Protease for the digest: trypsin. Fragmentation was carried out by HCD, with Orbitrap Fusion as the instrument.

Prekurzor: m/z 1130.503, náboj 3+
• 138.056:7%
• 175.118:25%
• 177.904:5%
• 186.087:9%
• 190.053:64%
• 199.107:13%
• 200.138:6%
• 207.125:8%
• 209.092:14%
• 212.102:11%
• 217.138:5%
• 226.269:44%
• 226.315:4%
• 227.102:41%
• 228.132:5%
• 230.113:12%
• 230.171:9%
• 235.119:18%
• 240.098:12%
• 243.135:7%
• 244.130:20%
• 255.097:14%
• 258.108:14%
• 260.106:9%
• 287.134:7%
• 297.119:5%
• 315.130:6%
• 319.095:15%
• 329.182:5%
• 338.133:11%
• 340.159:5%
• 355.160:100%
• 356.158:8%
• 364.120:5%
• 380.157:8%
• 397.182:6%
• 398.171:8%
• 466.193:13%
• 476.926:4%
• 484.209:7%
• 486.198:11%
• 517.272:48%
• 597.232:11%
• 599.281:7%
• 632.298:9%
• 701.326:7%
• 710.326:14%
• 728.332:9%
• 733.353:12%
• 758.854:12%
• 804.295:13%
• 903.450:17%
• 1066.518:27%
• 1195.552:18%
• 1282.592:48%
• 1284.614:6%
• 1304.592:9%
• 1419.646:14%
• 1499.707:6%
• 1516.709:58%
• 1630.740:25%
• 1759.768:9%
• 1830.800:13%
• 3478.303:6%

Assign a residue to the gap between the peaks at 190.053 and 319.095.
The match is glutamate (E): gap 129.042, residue mass 129.043.

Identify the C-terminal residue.
It is arginine (R).

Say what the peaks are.
y1 (175.118), y4 (517.272), y5 (632.298), y6 (733.353), y8 (903.450), y9 (1066.518), y10 (1195.552), y11 (1282.592), y12 (1419.646), y12^2 (710.326), y13 (1516.709), y13^2 (758.854), y16 (1830.800), b1 (190.053), b2 (319.095), b6 (804.295), b15 (1759.768), y2-NH3 (287.134), y12-H2O^2 (701.326), y23-H2O^2 (1284.614), b2-CH4SO (255.097), internal-GQ (186.087), internal-EP-CO (199.107), internal-QV-CO (200.138), internal-PH-CO (207.125), internal-EP-H2O (209.092), internal-NP (212.102), internal-EP (227.102), internal-QV (228.132), internal-QT (230.113), internal-PH (235.119), internal-EQ-H2O (240.098), internal-LE (243.135), internal-EQ (258.108), internal-QM (260.106), internal-EGQ-H2O (297.119), internal-EGQ (315.130), internal-TQV (329.182), internal-PEQ (355.160), internal-PEQM (486.198), internal-PEQML (599.281), internal-PEQMLE (728.332)

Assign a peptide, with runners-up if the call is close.
[Acetyl]-M[Oxidation]EPEQMLEGQTQVAENPHSEYGLTDNVER 99%

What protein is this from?
Protein dpy-30 homolog (DPY30, Q9C005), residues 1 to 29.

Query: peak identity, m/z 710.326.
The m/z 710.326 peak is y12^2, meaning the last 12 residues (HSEYGLTDNVER), charge 2+.

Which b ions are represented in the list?
b1, b2, b6 and b15.